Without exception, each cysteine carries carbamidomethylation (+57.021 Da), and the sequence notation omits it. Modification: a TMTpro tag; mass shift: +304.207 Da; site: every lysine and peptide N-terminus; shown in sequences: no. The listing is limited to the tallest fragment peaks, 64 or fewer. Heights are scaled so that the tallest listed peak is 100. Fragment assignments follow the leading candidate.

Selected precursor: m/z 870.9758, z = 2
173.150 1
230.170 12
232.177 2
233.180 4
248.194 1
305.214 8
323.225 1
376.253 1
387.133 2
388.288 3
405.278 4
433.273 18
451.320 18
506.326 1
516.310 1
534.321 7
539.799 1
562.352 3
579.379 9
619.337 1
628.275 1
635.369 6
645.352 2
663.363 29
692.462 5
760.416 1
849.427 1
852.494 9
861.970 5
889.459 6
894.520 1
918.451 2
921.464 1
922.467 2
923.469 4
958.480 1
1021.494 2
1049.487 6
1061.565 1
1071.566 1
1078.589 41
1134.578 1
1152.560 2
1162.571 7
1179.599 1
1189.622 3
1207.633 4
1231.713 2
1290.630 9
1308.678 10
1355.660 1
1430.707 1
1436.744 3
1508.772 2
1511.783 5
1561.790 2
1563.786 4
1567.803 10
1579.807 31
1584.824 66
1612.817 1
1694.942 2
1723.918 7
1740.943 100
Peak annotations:
m/z 451.32: y1+ +K
m/z 579.38: y2+ +Q
m/z 692.46: y3+ +L
m/z 852.49: y4+ +C
m/z 1078.59: y6+ +PE
m/z 539.80: y6++
m/z 1207.63: y7+ +E
m/z 1308.68: y8+ +T
m/z 433.27: b1+ +Q
m/z 534.32: b2+ +T
m/z 663.36: b3+ +E
m/z 760.42: b4+ +P
m/z 889.46: b5+ +E
m/z 1049.49: b6+ +C
m/z 1162.57: b7+ +L
m/z 1290.63: b8+ +Q
m/z 562.35: y2-NH3+
m/z 1061.57: y6-NH3+
m/z 1189.62: y7-H2O+
m/z 516.31: b2-H2O+
m/z 645.35: b3-H2O+
m/z 405.28: a1+
m/z 506.33: a2+
m/z 635.37: a3+
m/z 1021.49: a6+
m/z 1134.58: a7+
m/z 861.97: prec-H2O++
m/z 1740.94: prec+
m/z 387.13: internal PEC
m/z 628.28: internal PECLQ
m/z 305.21: tag ion
Proposed sequence: QTEPECLQK
Assignment confidence: confident, 99%
Mods: only the fixed ones | Cleavages seen: 8 of 8 | Stretches of unproven order: none

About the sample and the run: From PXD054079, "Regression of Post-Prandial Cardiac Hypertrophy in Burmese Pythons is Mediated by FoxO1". Derived from Python bivittatus. Experimental condition: material: heart ventricle tissue; mixed: pooled feeding timepoints (TMT multiplex). Proteins were proteolysed with trypsin. MS/MS acquired on Q Exactive HF-X. Fragment m/z values are singly charged equivalents where a charge could be assigned, and as recorded otherwise.